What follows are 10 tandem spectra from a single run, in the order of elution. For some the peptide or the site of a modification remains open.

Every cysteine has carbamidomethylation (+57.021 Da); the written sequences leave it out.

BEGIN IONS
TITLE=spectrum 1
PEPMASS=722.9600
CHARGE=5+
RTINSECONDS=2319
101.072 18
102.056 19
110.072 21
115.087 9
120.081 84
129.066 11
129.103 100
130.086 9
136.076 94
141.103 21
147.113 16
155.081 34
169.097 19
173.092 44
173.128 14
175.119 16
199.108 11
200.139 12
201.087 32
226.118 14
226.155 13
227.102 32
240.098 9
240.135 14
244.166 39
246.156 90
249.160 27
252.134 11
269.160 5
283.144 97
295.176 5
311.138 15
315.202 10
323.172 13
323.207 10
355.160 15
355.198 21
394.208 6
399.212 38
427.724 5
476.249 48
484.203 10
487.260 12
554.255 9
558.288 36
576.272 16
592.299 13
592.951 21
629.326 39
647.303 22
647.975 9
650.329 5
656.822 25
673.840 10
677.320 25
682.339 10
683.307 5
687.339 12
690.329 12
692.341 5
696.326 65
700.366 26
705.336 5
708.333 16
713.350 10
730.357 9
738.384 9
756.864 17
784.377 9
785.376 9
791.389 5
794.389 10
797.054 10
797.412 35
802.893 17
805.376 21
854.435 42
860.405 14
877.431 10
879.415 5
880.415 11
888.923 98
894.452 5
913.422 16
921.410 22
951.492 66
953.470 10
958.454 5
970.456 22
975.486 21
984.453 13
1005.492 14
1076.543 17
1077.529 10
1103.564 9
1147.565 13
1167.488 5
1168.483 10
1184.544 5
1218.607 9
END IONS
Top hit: AEPEKTEGAAEAKAEPPKAPEQEQAAPGPAAGGEAPK via the M+1 peak
Assignment confidence: probable
Share of listed intensity explained: 43%
Labelled peaks:
  101.072 imm. Q
  102.056 imm. E
  129.103 y1-H2O
  130.086 y1-NH3
  147.113 y1
  173.092 a2
  201.087 b2
  226.118 int(APG)
  226.155 y2-H2O
  240.135 int(AAP)
  244.166 y2
  252.134 int(PGP)
  315.202 y3
  323.172 int(APGP)
  323.207 int(PPK)
  355.160 int(PEQ)
  355.198 int(PEK)
  394.208 int(PGPAA)
  399.212 y9++
  427.724 y10++
  476.249 y11++
  484.203 int(PEQE)
  558.288 y6
  629.326 y7
  656.822 b13++
  692.341 b14++
  700.366 y8
  756.864 b15++
  785.376 b7
  797.054 b23+++
  797.412 y9
  805.376 b16++
  854.435 y10
  879.415 y19-H2O++
  913.422 b9
  951.492 y11
  953.470 b19++
  984.453 b10
  1005.492 y12-NH3
  1076.543 y13-NH3
  1184.544 b12

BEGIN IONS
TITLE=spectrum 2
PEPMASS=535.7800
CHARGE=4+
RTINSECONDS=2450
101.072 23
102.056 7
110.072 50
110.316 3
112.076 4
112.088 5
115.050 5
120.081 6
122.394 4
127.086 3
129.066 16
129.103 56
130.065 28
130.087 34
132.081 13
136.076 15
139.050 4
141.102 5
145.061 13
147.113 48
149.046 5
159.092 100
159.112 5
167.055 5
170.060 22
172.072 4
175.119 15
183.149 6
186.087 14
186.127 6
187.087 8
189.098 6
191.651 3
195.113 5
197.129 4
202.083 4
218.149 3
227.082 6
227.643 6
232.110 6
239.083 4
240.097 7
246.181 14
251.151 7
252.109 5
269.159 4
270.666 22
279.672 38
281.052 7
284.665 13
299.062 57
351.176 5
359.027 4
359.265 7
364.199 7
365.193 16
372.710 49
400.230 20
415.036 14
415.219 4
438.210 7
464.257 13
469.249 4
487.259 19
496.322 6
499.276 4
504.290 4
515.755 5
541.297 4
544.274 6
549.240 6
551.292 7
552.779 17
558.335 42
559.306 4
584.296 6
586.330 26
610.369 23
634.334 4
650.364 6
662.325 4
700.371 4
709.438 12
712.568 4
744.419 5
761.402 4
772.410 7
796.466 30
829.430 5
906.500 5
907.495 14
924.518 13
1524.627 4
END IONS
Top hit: RKDSVWGSGGGQQSVNHLVK via the M+1 peak
Assignment confidence: favoured
Competing matches: RKDSVWGSGGGQ(deam)QSVNHLVK (outside chance)
Labelled peaks for the leading candidate:
  101.072 imm. Q
  110.072 imm. H
  112.088 imm. R-NH3
  129.103 y1-H2O
  130.087 y1-NH3
  147.113 y1
  159.092 imm. W
  172.072 int(GGG)
  202.083 int(GSG)
  246.181 y2
  284.665 b5-H2O++
  351.176 int(VNH)
  359.265 y3
  365.193 int(NHL)
  400.230 b3
  415.219 b7++
  438.210 int(SVNH)
  464.257 int(VNHL)
  469.249 b4-H2O
  487.259 b4
  496.322 y4
  515.755 b10++
  544.274 b11++
  558.335 a5
  586.330 b5
  610.369 y5
  709.438 y6
  744.419 a6
  772.410 b6
  796.466 y7
  829.430 b7
  907.495 y8-NH3
  924.518 y8

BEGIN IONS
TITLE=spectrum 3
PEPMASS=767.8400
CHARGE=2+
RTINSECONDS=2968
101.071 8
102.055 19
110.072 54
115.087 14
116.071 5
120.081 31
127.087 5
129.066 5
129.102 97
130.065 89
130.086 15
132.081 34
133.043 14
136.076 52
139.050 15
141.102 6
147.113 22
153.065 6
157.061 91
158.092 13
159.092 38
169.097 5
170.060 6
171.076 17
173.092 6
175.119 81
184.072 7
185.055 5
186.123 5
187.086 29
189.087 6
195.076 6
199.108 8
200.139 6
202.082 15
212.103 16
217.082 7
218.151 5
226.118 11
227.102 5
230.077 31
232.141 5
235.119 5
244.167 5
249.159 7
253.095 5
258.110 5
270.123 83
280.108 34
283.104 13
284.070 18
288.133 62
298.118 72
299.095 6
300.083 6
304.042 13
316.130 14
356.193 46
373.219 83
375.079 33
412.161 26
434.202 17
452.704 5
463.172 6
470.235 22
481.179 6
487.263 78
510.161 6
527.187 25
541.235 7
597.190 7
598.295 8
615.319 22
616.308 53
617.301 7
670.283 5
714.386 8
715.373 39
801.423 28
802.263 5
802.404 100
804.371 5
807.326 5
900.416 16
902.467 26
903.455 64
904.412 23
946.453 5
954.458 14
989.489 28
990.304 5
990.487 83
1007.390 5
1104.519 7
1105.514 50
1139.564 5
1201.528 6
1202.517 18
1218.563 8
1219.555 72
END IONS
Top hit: EWNDSTSVQ(deam)NPTR
Assignment confidence: secure
Share of listed intensity explained: 49%
Labelled peaks:
  102.055 a1
  158.092 y1-NH3
  159.092 imm. W
  171.076 int(ST-H2O)
  175.119 y1
  189.087 int(ST)
  199.108 int(PT)
  202.082 int(ND-CO)
  212.103 int(NP)
  230.077 int(ND)
  288.133 a2
  298.118 b2-H2O
  316.130 b2
  356.193 y3-NH3
  373.219 y3
  412.161 b3-H2O
  470.235 y4-NH3
  487.263 y4
  527.187 b4-H2O
  598.295 y5-H2O
  616.308 y5
  715.373 y6
  802.404 y7
  903.455 y8
  990.487 y9
  1105.514 y10
  1219.555 y11

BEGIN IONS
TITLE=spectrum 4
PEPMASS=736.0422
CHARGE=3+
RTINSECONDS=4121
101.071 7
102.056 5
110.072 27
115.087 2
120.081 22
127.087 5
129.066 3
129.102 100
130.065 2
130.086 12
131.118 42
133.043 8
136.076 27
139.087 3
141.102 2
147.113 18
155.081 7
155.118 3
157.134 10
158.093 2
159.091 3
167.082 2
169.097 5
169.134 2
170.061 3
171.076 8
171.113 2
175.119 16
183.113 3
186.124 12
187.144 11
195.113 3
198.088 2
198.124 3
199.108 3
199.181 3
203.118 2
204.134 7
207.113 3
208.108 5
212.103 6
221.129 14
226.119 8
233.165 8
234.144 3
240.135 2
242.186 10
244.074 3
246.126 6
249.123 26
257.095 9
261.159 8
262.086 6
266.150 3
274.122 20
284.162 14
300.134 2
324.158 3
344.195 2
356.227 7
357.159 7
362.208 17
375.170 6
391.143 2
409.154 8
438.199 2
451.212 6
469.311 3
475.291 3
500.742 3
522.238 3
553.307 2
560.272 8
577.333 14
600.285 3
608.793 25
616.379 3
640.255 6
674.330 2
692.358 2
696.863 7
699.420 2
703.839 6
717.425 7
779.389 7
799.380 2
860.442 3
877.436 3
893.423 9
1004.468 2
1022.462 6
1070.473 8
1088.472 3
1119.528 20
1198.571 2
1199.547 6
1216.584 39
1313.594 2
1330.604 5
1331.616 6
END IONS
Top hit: LCTFILKNPPENSDSGTGKK
Assignment confidence: secure
Share of listed intensity explained: 48%
Labelled peaks:
  102.056 imm. E
  120.081 imm. F
  129.102 y1-H2O
  130.086 y1-NH3
  133.043 imm. C(cam)
  147.113 y1
  246.126 a2
  274.122 b2
  324.158 int(PPE)
  344.195 int(GTGK)
  356.227 int(LKN)
  357.159 b3-H2O
  362.208 int(TFI)
  375.170 b3
  391.143 int(CTF-H2O)
  409.154 int(CTF)
  438.199 int(NPPE)
  469.311 int(ILKN)
  475.291 int(TFIL)
  522.238 b4
  560.272 y11++
  577.333 y6
  600.285 y12-NH3++
  608.793 y12++
  640.255 int(PPENSD)
  692.358 y7
  779.389 y8
  893.423 y9
  1004.468 y10-H2O
  1119.528 y11
  1198.571 y12-H2O
  1199.547 y12-NH3
  1216.584 y12
  1313.594 y13-NH3

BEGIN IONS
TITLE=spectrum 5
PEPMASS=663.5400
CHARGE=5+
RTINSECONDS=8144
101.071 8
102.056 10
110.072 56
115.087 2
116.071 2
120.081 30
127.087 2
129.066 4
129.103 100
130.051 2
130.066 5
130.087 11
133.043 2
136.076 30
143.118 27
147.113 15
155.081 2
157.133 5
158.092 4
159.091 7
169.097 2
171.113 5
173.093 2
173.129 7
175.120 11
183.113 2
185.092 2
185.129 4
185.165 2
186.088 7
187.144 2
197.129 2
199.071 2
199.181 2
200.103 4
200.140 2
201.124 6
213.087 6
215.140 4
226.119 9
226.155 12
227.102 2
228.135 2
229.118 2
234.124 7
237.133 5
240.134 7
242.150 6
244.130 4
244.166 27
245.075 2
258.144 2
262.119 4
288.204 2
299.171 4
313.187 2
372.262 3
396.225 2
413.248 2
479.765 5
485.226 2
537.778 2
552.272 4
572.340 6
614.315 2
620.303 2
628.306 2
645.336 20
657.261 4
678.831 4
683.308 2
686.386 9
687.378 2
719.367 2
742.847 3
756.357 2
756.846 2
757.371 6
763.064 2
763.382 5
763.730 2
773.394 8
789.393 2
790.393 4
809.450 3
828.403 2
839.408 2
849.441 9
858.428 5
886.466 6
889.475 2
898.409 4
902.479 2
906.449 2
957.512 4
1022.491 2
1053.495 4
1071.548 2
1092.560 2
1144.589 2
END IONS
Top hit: AVKNFTEVHPDYGSHIQ(deam)ALLDKYNAEKPK
Assignment confidence: favoured
Competing matches: AVKNFTEVHPDYGSHIQALLDKYNAEKPK via the M+1 peak (outside chance); AVKN(deam)FTEVHPDYGSHIQALLDKYNAEKPK (outside chance)
Labelled peaks for the leading candidate:
  102.056 imm. E
  110.072 imm. H
  120.081 imm. F
  129.103 y1-H2O
  130.087 y1-NH3
  136.076 imm. Y
  143.118 a2
  147.113 y1
  171.113 b2
  226.155 y2-H2O
  242.150 y4-H2O++
  244.166 y2
  372.262 y3
  396.225 b4-NH3
  413.248 b4
  537.778 y9-H2O++
  572.340 y5
  657.261 int(PDYGSH)
  686.386 y6
  763.382 y20+++
  773.394 b7-NH3
  849.441 y7
  889.475 b8
  1092.560 y9
  1144.589 y20++

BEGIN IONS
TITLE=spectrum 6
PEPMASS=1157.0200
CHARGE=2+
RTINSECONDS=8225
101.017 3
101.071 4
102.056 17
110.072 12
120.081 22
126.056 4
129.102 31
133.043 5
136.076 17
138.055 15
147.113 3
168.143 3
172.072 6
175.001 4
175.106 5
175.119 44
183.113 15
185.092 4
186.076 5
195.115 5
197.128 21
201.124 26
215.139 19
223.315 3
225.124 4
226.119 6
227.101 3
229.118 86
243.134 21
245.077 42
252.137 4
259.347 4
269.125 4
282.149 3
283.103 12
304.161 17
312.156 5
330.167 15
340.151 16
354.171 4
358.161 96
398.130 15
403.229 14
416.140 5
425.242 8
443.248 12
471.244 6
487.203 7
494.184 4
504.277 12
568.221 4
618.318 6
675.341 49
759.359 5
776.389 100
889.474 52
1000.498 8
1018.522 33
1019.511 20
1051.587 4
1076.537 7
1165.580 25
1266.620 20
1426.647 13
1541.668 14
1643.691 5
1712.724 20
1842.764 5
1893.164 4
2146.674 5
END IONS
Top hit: LDEIEGNDCTFEITGNTVER via the M+1 peak
Assignment confidence: uncertain
Competing matches: LDEIEGN(deam)DCTFEITGNTVER (outside chance)
Labelled peaks for the leading candidate:
  102.056 imm. E
  120.081 imm. F
  133.043 imm. C(cam)
  172.072 int(GN)
  175.119 y1
  197.128 int(IT-H2O)
  201.124 a2
  215.139 int(IT)
  225.124 int(EI-H2O)
  229.118 b2
  243.134 int(EI)
  245.077 int(DE)
  304.161 y2
  330.167 a3
  340.151 b3-H2O
  358.161 b3
  403.229 y3
  416.140 int(EGND)
  443.248 a4
  471.244 b4
  487.203 int(DEIE)
  504.277 y4
  618.318 y5
  675.341 y6
  759.359 y7-NH3
  776.389 y7
  889.474 y8
  1000.498 y9-H2O
  1018.522 y9
  1165.580 y10
  1266.620 y11

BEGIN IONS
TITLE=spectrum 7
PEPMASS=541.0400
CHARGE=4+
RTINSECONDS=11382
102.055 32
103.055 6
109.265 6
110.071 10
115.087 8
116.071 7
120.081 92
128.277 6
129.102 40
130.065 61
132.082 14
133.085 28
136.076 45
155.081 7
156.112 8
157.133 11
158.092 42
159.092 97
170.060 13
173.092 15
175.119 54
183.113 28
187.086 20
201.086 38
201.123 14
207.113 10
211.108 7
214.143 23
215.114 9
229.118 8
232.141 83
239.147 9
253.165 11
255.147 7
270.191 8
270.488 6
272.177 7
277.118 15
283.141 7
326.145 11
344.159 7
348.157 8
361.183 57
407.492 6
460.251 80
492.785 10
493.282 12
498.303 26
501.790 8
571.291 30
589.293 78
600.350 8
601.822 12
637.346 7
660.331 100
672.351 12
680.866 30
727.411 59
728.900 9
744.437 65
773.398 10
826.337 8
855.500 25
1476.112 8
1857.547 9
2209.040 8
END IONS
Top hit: LRVETQKFEAWLAEVEGR
Assignment confidence: secure
Share of listed intensity explained: 65%
Labelled peaks:
  102.055 imm. E
  120.081 imm. F
  158.092 y1-NH3
  159.092 imm. W
  173.092 int(EA-CO)
  175.119 y1
  201.086 int(EA)
  201.123 int(VE-CO)
  211.108 int(VE-H2O)
  215.114 y2-NH3
  229.118 int(VE)
  232.141 y2
  253.165 b2-NH3
  270.191 b2
  277.118 int(FE)
  344.159 y3-NH3
  348.157 int(FEA)
  361.183 y3
  460.251 y4
  492.785 b8-H2O++
  493.282 b8-NH3++
  498.303 b4
  501.790 b8++
  571.291 y5-H2O
  589.293 y5
  601.822 b10++
  660.331 y6
  727.411 b6
  773.398 y13-NH3++
  855.500 b7

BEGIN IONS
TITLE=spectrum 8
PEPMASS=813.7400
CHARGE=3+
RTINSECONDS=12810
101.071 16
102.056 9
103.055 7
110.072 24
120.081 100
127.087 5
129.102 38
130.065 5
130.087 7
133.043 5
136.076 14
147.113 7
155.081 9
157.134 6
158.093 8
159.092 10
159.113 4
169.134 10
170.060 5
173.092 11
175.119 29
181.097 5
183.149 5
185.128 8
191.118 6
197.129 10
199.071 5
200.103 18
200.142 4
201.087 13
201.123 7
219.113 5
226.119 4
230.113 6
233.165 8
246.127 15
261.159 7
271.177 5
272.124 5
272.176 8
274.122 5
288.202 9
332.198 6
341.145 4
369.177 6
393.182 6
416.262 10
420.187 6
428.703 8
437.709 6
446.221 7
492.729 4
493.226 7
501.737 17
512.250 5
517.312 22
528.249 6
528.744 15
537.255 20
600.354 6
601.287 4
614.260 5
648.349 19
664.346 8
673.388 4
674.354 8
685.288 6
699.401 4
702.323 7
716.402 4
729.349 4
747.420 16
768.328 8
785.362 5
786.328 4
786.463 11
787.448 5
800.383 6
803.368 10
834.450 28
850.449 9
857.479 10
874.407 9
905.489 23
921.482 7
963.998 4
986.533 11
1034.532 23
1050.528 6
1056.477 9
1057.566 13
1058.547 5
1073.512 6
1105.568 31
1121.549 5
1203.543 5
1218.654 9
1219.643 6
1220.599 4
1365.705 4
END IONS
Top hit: CIKNDATAQAFLAEASVMTQLR via the M+1 peak
Assignment confidence: probable
Share of listed intensity explained: 65%
Labelled peaks:
  101.071 imm. Q
  102.056 imm. E
  120.081 imm. F
  133.043 a1
  155.081 int(AT-H2O)
  157.134 int(LA-CO)
  158.093 y1-NH3
  173.092 int(AT)
  175.119 y1
  185.128 int(LA)
  191.118 int(AF-CO)
  200.103 int(AQ)
  201.087 int(AE)
  219.113 int(AF)
  230.113 int(TQ)
  233.165 int(FL-CO)
  246.127 a2
  261.159 int(FL)
  271.177 y2-NH3
  272.124 int(AEA)
  274.122 b2
  288.202 y2
  332.198 int(AFL)
  393.182 b7-H2O++
  416.262 y3
  428.703 b8-H2O++
  437.709 b8++
  492.729 b9-H2O++
  493.226 b9-NH3++
  501.737 b9++
  517.312 y4
  528.249 b10-H2O++
  528.744 b10-NH3++
  537.255 b10++
  614.260 b5-NH3
  648.349 y5
  674.354 y12-H2O++
  685.288 b6-NH3
  702.323 b6
  747.420 y6
  785.362 b7-H2O
  803.368 b7
  834.450 y7
  874.407 b8
  905.489 y8
  1034.532 y9
  1056.477 b10-NH3
  1073.512 b10
  1105.568 y10
  1203.543 b11-NH3
  1218.654 y11
  1365.705 y12

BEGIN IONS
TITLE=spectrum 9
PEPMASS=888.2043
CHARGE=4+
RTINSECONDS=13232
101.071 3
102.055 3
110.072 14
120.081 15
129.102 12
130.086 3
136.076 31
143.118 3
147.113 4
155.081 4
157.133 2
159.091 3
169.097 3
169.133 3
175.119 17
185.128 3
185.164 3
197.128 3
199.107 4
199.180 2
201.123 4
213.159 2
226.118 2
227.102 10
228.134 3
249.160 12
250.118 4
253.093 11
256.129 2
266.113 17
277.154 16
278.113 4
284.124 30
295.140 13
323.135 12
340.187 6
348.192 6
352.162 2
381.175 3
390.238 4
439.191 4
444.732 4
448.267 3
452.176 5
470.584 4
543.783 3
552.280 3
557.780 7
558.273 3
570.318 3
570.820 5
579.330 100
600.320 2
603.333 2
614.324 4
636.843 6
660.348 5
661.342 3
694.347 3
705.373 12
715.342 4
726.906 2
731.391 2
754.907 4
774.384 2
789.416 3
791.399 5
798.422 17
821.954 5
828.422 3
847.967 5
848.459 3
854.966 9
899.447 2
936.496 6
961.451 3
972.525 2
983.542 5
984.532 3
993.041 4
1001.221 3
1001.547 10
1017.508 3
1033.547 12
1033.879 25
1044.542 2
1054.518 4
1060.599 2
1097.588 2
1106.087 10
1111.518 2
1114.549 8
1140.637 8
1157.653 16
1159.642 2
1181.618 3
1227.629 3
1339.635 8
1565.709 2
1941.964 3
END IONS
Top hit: (pyro)-QGPGEPPPRPDLDPELYLSVHDPAGALQAAFRR
Assignment confidence: secure
Share of listed intensity explained: 76%
Labelled peaks:
  101.071 imm. Q
  102.055 imm. E
  110.072 imm. H
  120.081 imm. F
  136.076 imm. Y
  155.081 int(GP)
  157.133 int(AL-CO)
  169.097 int(PA)
  175.119 y1
  185.128 int(AL)
  199.107 int(EP-CO)
  201.123 int(LS)
  226.118 int(PAG)
  227.102 int(EP)
  249.160 int(LY-CO)
  253.093 int(HD)
  266.113 b3
  277.154 int(LY)
  284.124 int(PGE)
  295.140 a4
  323.135 b4
  340.187 int(PEL)
  352.162 int(VHD)
  381.175 int(PGEP)
  390.238 int(LYL)
  439.191 int(SVHD)
  448.267 int(PPPR)
  452.176 b5
  470.584 y13+++
  570.318 y16+++
  570.820 y11-NH3++
  579.330 y11++
  603.333 y5-NH3
  636.843 y12++
  660.348 int(PPPRPD)
  694.347 int(PRPDLD)
  705.373 y13++
  731.391 y6-NH3
  754.907 y14++
  789.416 y15-H2O++
  798.422 y15++
  854.966 y16++
  936.496 y17++
  984.532 y18-NH3++
  993.041 y18++
  1033.547 y28+++
  1033.879 y28+++ iso1
  1060.599 y10
  1106.087 y20++
  1111.518 b11
  1140.637 y11-NH3
  1157.653 y11
  1339.635 b13
  1565.709 b15

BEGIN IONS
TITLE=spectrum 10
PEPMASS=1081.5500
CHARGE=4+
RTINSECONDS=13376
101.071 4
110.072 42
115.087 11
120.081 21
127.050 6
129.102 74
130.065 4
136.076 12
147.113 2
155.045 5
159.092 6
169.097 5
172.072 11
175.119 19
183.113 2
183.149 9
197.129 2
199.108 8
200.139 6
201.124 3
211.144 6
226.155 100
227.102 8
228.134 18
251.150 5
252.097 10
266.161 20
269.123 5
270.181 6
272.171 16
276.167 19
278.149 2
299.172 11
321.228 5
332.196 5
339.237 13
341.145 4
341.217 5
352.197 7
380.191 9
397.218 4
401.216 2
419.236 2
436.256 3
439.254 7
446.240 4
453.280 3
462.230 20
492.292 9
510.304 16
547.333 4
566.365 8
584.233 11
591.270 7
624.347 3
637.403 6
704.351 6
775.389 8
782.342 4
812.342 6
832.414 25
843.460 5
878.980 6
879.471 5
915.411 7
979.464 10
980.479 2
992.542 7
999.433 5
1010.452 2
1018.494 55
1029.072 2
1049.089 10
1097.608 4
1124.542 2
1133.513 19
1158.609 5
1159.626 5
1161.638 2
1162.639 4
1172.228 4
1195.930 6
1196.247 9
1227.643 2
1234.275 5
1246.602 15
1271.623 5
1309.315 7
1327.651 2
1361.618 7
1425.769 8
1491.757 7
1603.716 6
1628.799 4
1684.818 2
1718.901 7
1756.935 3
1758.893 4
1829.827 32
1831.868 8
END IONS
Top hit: GNPKLNLAFIAN(deam)LFNRYPALHKPENQDIDWGALEGETR
Assignment confidence: uncertain
Competing matches: GNPKLNLAFIANLFN(deam)RYPALHKPENQDIDWGALEGETR (uncertain); GNPKLNLAFIANLFNRYPALHKPENQDIDWGALEGETR via the M+1 peak (outside chance)
Labelled peaks for the leading candidate:
  101.071 imm. Q
  110.072 imm. H
  120.081 imm. F
  136.076 imm. Y
  155.045 b2-NH3
  159.092 imm. W
  169.097 int(PA)
  172.072 b2
  175.119 y1
  199.108 int(PE-CO)
  200.139 int(LN-CO)
  226.155 int(PK)
  227.102 int(PE)
  228.134 int(LN)
  251.150 int(LH)
  252.097 b3-NH3
  266.161 int(HK)
  269.123 b3
  276.167 y2
  299.172 int(NLA)
  332.196 int(LAF)
  339.237 int(PKL)
  341.145 int(PEN)
  341.217 int(LNL)
  380.191 b4-NH3
  397.218 b4
  419.236 int(PALH)
  446.240 int(NLAF)
  453.280 int(NPKL)
  462.230 y4
  492.292 b5-H2O
  510.304 b5
  547.333 int(PALHK)
  566.365 int(PKLNL)
  584.233 int(PENQD)
  591.270 y5
  624.347 b6
  637.403 int(PKLNLA)
  704.351 y6
  775.389 y7
  832.414 y8
  915.411 y16++
  979.464 y17++
  1018.494 y9
  1133.513 y10
  1196.247 y31+++
  1246.602 y11
  1361.618 y12
  1603.716 y14
  1684.818 y29++
  1829.827 y16

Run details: The sample was taken from Homo sapiens. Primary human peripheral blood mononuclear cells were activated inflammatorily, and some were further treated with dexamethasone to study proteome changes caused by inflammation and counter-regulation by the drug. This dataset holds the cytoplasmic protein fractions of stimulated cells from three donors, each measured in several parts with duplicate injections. The sample: material: peripheral blood mononuclear cells; treatment: inflammatory stimulation; extract: cytoplasmic protein fraction; method: Q Exactive, shotgun LC-MS/MS. Proteins were cut into peptides with trypsin. For these spectra the fragmentation method was HCD.